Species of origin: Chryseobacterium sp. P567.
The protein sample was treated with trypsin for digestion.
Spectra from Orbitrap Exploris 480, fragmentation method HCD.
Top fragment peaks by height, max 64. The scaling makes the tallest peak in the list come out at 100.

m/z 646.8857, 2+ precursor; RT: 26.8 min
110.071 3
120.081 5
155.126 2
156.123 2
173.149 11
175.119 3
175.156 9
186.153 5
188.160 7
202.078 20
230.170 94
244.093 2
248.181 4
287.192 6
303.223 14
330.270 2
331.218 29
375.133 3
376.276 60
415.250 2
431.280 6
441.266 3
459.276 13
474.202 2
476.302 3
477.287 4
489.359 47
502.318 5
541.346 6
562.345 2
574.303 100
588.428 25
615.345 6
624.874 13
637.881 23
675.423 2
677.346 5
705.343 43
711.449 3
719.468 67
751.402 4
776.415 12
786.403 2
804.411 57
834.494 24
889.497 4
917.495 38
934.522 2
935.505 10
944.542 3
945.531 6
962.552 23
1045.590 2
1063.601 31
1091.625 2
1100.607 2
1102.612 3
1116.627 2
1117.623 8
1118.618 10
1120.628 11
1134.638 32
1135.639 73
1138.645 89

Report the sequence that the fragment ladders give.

The uncharged mass of the precursor at m/z 646.8857 (2+) is 1291.757 Da.

y ions, from the C-terminus, starting at water plus a proton (19.018):
y1 376.276: +357.258 = K(+229.16)
y2 489.359: +113.083 = L/I
y3 588.428: +99.069 = V
y4 719.468: +131.040 = M
y5 834.494: +115.026 = D
y6 962.552: +128.058 = Q
Last y ion to MH+: 330.21 = T with the terminal +229.16

b ladder (N-terminus first), start = proton (1.007):
b1 331.218: +330.211 = T with the terminal +229.16
b2 459.276: +128.058 = Q
b3 574.303: +115.027 = D
b4 705.343: +131.040 = M
b5 804.411: +99.068 = V
b6 917.495: +113.084 = L/I
Last b ion to MH+ minus water: 357.26 = K(+229.16)

The spectrum matches [TMT6plex]-TQDMVLK[TMT6plex], whose calculated mass is 1291.758 Da. The steps do not tell L from I, so the letters chosen there are not shown by the ladders.

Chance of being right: 99%
Fragment ions:
- tag ion, 230.170
- int. QD, 244.093
- a1, 303.223
- b1, 331.218
- int. QDM, 375.133
- y1, 376.276
- a2, 431.280
- b2-H2O, 441.266
- b2, 459.276
- int. QDMV, 474.202
- y2, 489.359
- b3, 574.303
- y3, 588.428
- p-H2O^2, 637.881
- a4, 677.346
- b4, 705.343
- y4, 719.468
- a5, 776.415
- b5-H2O, 786.403
- b5, 804.411
- y5, 834.494
- a6, 889.497
- b6, 917.495
- y6-H2O, 944.542
- y6-NH3, 945.531
- y6, 962.552